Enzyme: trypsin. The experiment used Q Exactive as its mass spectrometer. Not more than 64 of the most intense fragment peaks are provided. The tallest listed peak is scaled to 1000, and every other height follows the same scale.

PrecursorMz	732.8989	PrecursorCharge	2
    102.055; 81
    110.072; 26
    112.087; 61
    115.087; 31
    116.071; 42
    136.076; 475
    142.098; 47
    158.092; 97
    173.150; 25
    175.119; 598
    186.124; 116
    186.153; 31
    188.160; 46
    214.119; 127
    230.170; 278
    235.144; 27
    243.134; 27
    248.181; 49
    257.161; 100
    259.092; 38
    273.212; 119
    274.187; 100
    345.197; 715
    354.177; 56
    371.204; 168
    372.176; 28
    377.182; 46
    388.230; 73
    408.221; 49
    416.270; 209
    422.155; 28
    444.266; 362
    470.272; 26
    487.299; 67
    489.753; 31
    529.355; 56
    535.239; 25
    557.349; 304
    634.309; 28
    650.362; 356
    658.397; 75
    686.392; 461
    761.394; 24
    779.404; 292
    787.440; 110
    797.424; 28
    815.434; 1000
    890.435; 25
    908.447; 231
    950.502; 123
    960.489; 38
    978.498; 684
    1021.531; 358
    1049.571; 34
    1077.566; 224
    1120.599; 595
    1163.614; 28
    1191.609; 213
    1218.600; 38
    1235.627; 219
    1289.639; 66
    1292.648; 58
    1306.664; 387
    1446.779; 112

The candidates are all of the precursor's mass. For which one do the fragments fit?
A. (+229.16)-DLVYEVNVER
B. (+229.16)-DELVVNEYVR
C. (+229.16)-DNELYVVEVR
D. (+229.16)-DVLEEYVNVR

It is D, (+229.16)-DVLEEYVNVR.

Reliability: 0.99
Interpreted peaks: 175.119 = y(1) +R, 274.187 = y(2) +V, 388.230 = y(3) +N, 487.299 = y(4) +V, 650.362 = y(5) +Y, 779.404 = y(6) +E, 908.447 = y(7) +E, 1021.531 = y(8) +L, 1120.599 = y(9) +V, 345.197 = b(1) +(+229.16)-D, 444.266 = b(2) +V, 557.349 = b(3) +L, 686.392 = b(4) +E, 815.434 = b(5) +E, 978.498 = b(6) +Y, 1077.566 = b(7) +V, 1191.609 = b(8) +N, 158.092 = y(1)-17, 257.161 = y(2)-17, 371.204 = y(3)-17, 470.272 = y(4)-17, 761.394 = y(6)-18, 890.435 = y(7)-18, 797.424 = b(5)-18, 960.489 = b(6)-18, 416.270 = a(2), 529.355 = a(3), 658.397 = a(4), 787.440 = a(5), 950.502 = a(6), 1049.571 = a(7), 1163.614 = a(8), 186.124 = int VN-28, 214.119 = int VN, 243.134 = int LE, 259.092 = int EE, 372.176 = int LEE, 377.182 = int YVN, 422.155 = int EEY, 535.239 = int LEEY, 102.055 = imm E, 112.087 = imm R-17, 136.076 = imm Y, 230.170 = tag ion